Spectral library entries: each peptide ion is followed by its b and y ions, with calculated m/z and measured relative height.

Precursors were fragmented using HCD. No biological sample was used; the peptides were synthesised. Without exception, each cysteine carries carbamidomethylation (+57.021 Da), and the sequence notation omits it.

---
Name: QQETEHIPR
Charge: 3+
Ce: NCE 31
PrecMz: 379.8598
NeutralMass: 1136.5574
mz_values: [136.59,175.12,257.12,261.66,272.17,326.18,376.71,385.26,441.23,522.31,651.36,752.40,881.45]
intensity_values: [1,30,1,36,100,4,10,46,4,27,7,4,1]
label: ["y_2^2+","y_1","b_2","y_4^2+","y_2","y_5^2+","y_6^2+","y_3","y_7^2+","y_4","y_5","y_6","y_7"]

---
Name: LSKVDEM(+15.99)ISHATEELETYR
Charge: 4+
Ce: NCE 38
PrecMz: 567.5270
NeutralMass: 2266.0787
mz_values: [175.12,201.12,329.22,338.18,428.29,439.23,510.26,543.31,568.27,578.79,614.31,664.83,672.36,681.36,729.35,793.87,810.40,819.39,939.44,1019.51,1040.49,1111.53]
intensity_values: [44,17,5,29,14,81,2,7,100,6,7,8,6,23,2,5,7,3,2,2,5,6]
label: ["y_1","b_2","b_3","y_2","b_4","y_3","b_9^2+","b_5","y_4","b_10^2+","b_11^2+","b_12^2+","b_6","y_5","b_13^2+","b_14^2+","y_6","b_7","y_7","b_9","y_8","y_9"]

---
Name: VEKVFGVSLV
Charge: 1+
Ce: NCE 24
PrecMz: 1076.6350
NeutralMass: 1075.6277
mz_values: [357.21,456.28,603.35,621.36,660.37,720.43,759.44,846.47,848.52,959.56]
intensity_values: [4,11,25,31,15,8,98,35,14,100]
label: ["b_3","b_4","b_5","y_6","b_6","y_7","b_7","b_8","y_8","b_9"]